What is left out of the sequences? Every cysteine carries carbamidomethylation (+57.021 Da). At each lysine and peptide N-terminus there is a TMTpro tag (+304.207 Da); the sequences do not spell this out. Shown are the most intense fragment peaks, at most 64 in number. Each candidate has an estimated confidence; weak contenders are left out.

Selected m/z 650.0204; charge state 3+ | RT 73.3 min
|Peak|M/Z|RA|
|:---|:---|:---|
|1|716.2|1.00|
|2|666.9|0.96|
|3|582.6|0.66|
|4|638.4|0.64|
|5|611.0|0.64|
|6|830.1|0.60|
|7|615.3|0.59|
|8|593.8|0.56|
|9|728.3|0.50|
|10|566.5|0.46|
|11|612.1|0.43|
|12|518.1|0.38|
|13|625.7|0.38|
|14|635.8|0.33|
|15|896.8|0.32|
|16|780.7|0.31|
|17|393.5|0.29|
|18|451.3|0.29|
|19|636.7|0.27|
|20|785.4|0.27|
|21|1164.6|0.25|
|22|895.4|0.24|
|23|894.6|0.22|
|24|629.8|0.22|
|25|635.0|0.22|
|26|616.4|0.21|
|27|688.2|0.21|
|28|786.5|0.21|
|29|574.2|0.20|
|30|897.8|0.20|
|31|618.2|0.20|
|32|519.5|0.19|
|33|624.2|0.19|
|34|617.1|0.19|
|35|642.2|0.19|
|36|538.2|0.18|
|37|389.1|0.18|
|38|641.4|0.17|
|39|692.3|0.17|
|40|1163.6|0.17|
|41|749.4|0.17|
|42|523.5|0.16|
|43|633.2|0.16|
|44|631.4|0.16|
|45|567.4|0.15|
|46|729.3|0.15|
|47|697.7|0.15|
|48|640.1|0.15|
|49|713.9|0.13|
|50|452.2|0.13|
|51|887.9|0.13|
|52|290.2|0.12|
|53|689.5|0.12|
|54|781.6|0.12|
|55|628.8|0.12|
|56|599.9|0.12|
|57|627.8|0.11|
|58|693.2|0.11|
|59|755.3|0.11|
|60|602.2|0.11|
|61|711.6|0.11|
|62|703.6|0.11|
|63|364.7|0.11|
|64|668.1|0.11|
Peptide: APAAIGPYSQAVQ(deam)VDR
Confidence: 80%
Not ruled out: APAAIGPYSQ(deam)AVQVDR, probability 20%
Protein: 2-iminobutanoate/2-iminopropanoate deaminase (Rida, P52760)
Protein's organism: Mus musculus
Measured neutral mass: 1947.039 Da
Fragment ions, taking the likeliest candidate: 290.2 [y2], 389.1 [y3], 518.1 [y4], 617.1 [y5], 688.2 [y6], 1163.6 [y10], 582.6 [y10++], 611.0 [y11++], 615.3 [b4], 728.3 [b5], 785.4 [b6], 523.5 [b8++], 566.5 [b9++], 716.2 [b12++], 780.7 [b13++], 830.1 [b14++], 616.4 [b4 M+1], 729.3 [b5 M+1]

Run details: The sample is from Mus musculus. Proteolysis was carried out with trypsin. Fragment spectra were generated by CID and measured on Orbitrap Eclipse. Fragment masses are of low resolution, good to about 0.5 m/z.